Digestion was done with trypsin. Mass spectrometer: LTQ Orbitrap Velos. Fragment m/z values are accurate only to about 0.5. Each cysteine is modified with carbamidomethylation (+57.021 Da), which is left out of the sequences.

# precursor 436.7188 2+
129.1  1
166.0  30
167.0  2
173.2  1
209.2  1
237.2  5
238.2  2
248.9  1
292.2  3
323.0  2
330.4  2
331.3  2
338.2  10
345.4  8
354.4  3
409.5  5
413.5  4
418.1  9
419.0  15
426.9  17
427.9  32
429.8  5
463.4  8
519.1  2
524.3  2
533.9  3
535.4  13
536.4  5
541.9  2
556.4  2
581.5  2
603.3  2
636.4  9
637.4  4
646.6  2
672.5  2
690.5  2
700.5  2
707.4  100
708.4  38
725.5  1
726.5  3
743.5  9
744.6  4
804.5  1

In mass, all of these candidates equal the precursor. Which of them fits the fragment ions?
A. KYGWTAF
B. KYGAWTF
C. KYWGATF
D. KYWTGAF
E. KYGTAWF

Best fit: A
For the b and y ions, the match counts are 11 for A, 7 for B, 8 for C, 8 for D and 7 for E.

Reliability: 0.99
Fragment annotation: b6 707.4 | b6 isotope 708.4 | parent-H2O^2+ 427.9 | y1 166.0 | b4 535.4 | y3 338.2 | b5 636.4 | b4 isotope 536.4 | y2 237.2 | b5 isotope 637.4 | y6-H2O 726.5 | b2 292.2 | b6-NH3 690.5